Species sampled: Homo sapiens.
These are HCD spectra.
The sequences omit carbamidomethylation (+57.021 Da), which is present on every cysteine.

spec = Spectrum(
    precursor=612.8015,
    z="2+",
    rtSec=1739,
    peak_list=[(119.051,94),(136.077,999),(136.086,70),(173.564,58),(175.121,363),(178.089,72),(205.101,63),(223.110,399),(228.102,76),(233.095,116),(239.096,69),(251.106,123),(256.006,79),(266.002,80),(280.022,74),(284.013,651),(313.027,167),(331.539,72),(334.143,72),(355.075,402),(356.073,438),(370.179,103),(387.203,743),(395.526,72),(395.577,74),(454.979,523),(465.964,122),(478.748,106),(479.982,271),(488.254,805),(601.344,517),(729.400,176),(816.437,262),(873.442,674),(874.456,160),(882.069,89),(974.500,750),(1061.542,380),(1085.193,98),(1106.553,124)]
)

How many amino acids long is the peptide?
11 amino acid residues.

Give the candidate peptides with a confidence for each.
- YSTGSQLTPDR: very strong

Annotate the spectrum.
- y1, 175.121
- y3, 387.203
- y4, 488.254
- y5, 601.344
- y6, 729.400
- y7, 816.437
- y8, 873.442
- y9, 974.500
- y10, 1061.542
- b2, 251.106
- y3-NH3, 370.179
- y9-H2O 2+, 478.748
- b2-H2O, 233.095
- b3-H2O, 334.143
- a2, 223.110
- immonium Y, 136.077

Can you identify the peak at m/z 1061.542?
mz=1061.542; ion=y10; description=the last 10 residues (STGSQLTPDR), charge 1+

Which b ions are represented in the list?
b2.